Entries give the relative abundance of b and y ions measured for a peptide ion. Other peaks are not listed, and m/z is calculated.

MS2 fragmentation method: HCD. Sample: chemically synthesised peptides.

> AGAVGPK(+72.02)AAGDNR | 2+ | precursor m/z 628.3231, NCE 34
129.066 6 b2
175.119 7 y1
200.103 38 b3
289.162 34 y2
299.171 3 b4
356.193 3 b5
402.204 2 y7²⁺
404.189 1 y3
450.730 31 y8²⁺
453.246 2 b6
461.210 9 y4
479.241 16 y9²⁺
528.775 4 y10²⁺
532.247 22 y5
603.284 32 y6
653.362 2 b7
724.399 1 b8
795.436 1 b9
803.401 10 y7
900.453 42 y8
957.475 100 y9
1056.543 6 y10

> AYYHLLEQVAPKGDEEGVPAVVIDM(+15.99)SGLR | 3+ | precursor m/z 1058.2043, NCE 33
175.119 38 y1
288.203 8 y2
432.257 9 y4
535.230 27 b4
579.292 8 y5
587.318 10 y11²⁺
648.314 31 b5
694.319 15 y6
761.398 27 b6
807.403 26 y7
890.441 21 b7
906.471 25 y8
993.004 6 y19²⁺
1000.492 7 b18²⁺
1005.540 13 y9
1018.499 27 b8
1049.018 10 b19²⁺
1076.577 12 y10
1117.568 36 b9
1173.630 100 y11
1183.605 17 b22²⁺
1188.605 37 b10
1329.719 7 y13

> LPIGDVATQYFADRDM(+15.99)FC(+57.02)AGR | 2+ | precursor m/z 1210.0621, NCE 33
175.119 100 y1
211.144 82 b2
232.140 30 y2
303.178 53 y3
496.277 52 b5
595.345 30 b6
666.382 17 b7
1391.684 19 b13
1662.812 49 b15

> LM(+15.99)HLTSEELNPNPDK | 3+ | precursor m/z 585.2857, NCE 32
147.113 56 y1
180.100 4 y3²⁺
285.648 14 y5²⁺
306.662 5 b5²⁺
350.178 3 b6²⁺
359.193 70 y3
398.186 17 b3
414.700 6 b7²⁺
473.235 29 y4
479.221 22 b8²⁺
528.254 7 y9²⁺
535.763 4 b9²⁺
570.288 100 y5
592.784 3 b10²⁺
612.317 17 b5
641.311 1 b11²⁺
684.331 51 y6
699.349 5 b6
747.365 2 y13²⁺
797.415 14 y7
804.372 9 b14²⁺
828.392 13 b7
926.458 15 y8
957.435 43 b8
1055.500 2 y9
1070.519 13 b9
1184.562 1 b10
1243.580 1 y11

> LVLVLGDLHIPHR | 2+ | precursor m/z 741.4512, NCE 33
175.119 27 y1
213.160 96 b2
312.178 4 y2
326.244 78 b3
409.231 100 y3
425.312 19 b4
444.246 1 y7²⁺
472.757 8 y8²⁺
522.315 19 y4
529.299 14 y9²⁺
538.396 3 b5
578.833 8 y10²⁺
635.375 14 y11²⁺
659.374 22 y5
684.909 3 y12²⁺
710.445 6 b7
772.458 40 y6
823.529 4 b8
887.485 13 y7
944.506 96 y8
960.588 16 b9
1057.590 91 y9
1073.672 9 b10
1156.659 37 y10
1269.743 29 y11

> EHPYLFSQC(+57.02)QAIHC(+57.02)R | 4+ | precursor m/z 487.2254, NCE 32
175.119 25 y1
236.608 6 y3²⁺
262.134 88 y6³⁺
264.116 2 b4²⁺
267.109 71 b2
293.150 6 y4²⁺
315.478 8 y7³⁺
320.658 2 b5²⁺
328.668 5 y5²⁺
335.150 44 y2
358.164 2 y8³⁺
364.162 23 b3
387.175 5 y9³⁺
392.698 1 y6²⁺
394.192 2 b6²⁺
437.708 2 b7²⁺
472.209 73 y3
472.713 56 y7²⁺
527.225 50 b4
536.742 9 y8²⁺
580.258 100 y9²⁺
581.753 7 b9²⁺
585.293 29 y4
606.284 2 y14³⁺
640.309 78 b5
645.782 6 b10²⁺
653.793 19 y10²⁺
656.330 52 y5
710.335 5 y11²⁺
784.388 19 y6
787.377 20 b6
874.409 2 b7
944.419 27 y7
1072.478 1 y8
1159.510 1 y9
1306.578 1 y10

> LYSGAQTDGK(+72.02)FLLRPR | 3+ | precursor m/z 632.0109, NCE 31
175.119 8 y1
272.172 3 y2
277.155 22 b2
364.187 1 b3
428.273 1 y3
529.827 35 y8²⁺
587.341 5 y9²⁺
637.864 15 y10²⁺
701.894 10 y11²⁺
733.880 2 b13²⁺
737.412 8 y12²⁺
765.923 24 y13²⁺
809.439 100 y14²⁺
836.378 5 b8
890.971 21 y15²⁺
1058.647 4 y8

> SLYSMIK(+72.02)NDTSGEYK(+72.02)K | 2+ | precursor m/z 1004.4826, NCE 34
147.113 16 y1
201.123 57 b2
347.229 65 y2
364.187 45 b3
451.219 30 b4
510.292 60 y3
582.259 10 b5
639.335 10 y4
695.343 6 b6
696.356 33 y5
783.388 42 y6
831.372 3 b14²⁺
884.436 50 y7
999.463 36 y8
1113.506 91 y9
1313.622 100 y10
1426.706 43 y11
1557.746 13 y12
1644.779 19 y13
1807.842 6 y14

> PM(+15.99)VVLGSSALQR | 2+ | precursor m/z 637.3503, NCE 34
175.119 53 y1
245.095 95 b2
303.178 5 y2
344.164 51 b3
443.232 25 b4
556.316 5 b5
661.363 14 y6
700.370 4 b7
718.384 88 y7
831.468 100 y8
930.537 74 y9
1029.605 80 y10
1176.641 9 y11

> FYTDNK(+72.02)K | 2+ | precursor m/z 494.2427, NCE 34
147.113 7 y1
311.139 10 b2
339.177 1 y5²⁺
347.229 23 y2
420.709 1 y6²⁺
461.272 26 y3
576.299 19 y4
677.346 100 y5
840.410 30 y6

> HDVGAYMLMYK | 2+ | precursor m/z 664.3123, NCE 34
147.113 58 y1
253.093 100 b2
310.176 53 y2
352.162 22 b3
441.217 25 y3
480.220 17 b5
554.301 14 y4
643.283 29 b6
685.341 8 y5
774.324 59 b7
848.404 6 y6
887.408 44 b8
976.463 22 y8
1018.448 16 b9
1075.531 28 y9
1181.512 7 b10
1190.558 33 y10